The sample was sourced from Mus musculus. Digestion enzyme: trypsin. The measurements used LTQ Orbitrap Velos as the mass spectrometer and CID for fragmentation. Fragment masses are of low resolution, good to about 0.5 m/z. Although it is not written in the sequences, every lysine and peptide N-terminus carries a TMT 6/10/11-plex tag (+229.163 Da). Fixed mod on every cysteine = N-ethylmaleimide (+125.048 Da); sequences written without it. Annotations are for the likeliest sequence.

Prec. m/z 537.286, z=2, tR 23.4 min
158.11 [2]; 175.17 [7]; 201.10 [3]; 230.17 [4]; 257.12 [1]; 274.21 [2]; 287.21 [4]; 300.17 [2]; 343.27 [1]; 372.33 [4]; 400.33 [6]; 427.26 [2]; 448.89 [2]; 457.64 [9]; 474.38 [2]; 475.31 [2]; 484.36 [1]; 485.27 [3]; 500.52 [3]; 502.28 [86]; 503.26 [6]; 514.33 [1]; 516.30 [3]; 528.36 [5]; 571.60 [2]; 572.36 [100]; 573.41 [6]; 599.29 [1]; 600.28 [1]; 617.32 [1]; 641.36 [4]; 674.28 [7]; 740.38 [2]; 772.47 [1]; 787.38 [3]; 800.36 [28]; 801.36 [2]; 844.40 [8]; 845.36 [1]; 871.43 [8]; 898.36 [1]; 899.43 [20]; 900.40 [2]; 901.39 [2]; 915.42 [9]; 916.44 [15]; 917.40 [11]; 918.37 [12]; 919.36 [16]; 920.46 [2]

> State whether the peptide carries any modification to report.
None to report.

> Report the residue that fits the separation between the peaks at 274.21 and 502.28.
The gap amounts to 228.07; the matching residue is cysteine (C) with N-ethylmaleimide at residue mass 228.06.

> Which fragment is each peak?
175.17 → y1
274.21 → y2
502.28 → y3
674.28 → y5
787.38 → y6
287.21 → b1
400.33 → b2
572.36 → b4
800.36 → b5
899.43 → b6
485.27 → y3-NH3
599.29 → y4-H2O
300.17 → y4-H2O²⁺
372.33 → a2
871.43 → a6
528.36 → p-H2O²⁺
503.26 → y3 isotope
573.41 → b4 isotope
801.36 → b5 isotope
900.40 → b6 isotope

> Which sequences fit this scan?
GIGDCVR
Probability correct: 0.99

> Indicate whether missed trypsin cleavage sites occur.
No, none.